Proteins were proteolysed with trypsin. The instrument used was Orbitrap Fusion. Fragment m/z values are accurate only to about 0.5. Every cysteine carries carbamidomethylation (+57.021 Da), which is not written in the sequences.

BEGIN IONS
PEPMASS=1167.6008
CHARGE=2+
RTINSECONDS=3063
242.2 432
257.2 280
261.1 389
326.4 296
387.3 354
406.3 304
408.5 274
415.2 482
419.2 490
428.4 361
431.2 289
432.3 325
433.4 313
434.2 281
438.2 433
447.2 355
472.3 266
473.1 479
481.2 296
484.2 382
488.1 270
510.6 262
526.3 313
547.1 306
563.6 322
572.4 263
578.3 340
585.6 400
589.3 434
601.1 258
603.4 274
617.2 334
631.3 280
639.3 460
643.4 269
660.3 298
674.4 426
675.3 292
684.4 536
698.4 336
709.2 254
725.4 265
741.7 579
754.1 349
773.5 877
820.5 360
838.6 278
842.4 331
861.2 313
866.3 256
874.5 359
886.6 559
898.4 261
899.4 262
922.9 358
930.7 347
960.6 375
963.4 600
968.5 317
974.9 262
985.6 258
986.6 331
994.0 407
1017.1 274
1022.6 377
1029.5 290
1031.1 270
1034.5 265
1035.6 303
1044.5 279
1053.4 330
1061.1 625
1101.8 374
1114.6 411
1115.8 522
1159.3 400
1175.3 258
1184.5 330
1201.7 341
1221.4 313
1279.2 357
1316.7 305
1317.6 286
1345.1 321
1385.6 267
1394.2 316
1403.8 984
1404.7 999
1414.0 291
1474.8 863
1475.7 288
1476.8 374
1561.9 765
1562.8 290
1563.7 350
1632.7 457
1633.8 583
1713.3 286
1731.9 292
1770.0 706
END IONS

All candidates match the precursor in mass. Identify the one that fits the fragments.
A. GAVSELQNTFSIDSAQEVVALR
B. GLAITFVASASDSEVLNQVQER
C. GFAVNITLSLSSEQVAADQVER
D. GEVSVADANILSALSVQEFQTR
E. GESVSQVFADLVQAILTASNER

Select B (GLAITFVASASDSEVLNQVQER). Looking at matched b and y ions, we get 1 for A, 15 for B, 0 for C, 3 for D and 5 for E.

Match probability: 99%
Ion assignments: y3 (432.3) | y6 (773.5) | y7 (886.6) | y8 (985.6) | y9 (1114.6) | y10 (1201.7) | y11 (1316.7) | y12 (1403.8) | y13 (1474.8) | y15 (1632.7) | y16 (1731.9) | b3 (242.2) | b6 (603.4) | b7-H2O (684.4) | a5 (428.4) | y14 or b16 (1561.9) | y11 M+1 (1317.6) | y12 M+1 (1404.7) | y13 M+1 (1475.7)